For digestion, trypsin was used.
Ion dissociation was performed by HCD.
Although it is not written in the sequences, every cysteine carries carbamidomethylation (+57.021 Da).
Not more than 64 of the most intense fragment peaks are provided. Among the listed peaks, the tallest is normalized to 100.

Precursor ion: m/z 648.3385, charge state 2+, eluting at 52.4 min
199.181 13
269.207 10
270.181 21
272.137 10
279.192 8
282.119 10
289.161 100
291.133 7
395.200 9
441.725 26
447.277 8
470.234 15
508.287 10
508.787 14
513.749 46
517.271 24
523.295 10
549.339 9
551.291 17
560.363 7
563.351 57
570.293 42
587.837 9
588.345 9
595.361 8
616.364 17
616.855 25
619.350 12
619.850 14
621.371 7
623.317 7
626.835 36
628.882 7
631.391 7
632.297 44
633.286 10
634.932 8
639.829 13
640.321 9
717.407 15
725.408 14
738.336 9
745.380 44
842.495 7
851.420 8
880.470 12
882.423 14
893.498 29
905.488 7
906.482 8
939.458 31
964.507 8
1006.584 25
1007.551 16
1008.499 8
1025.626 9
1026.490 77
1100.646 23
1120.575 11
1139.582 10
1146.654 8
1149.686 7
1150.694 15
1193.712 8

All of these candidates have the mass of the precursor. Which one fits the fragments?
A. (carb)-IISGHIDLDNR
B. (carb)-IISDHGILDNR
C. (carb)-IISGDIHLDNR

Option A, (carb)-IISGHIDLDNR. Series b and y, matched ions: 13 for A, 9 for B and 10 for C.

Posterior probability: 99%
Fragment ions: 270.181 b(2), 272.137 y(2)-NH3, 282.119 internal SGH, 289.161 y(2), 395.200 internal ISGH, 441.725 y(7)(2+), 470.234 y(8)(2+), 513.749 y(9)(2+), 517.271 y(4), 523.295 a(5), 551.291 b(5), 570.293 y(10)(2+), 632.297 y(5), 639.829 precursor-NH3(2+), 745.380 y(6), 939.458 y(8), 1026.490 y(9), 1139.582 y(10)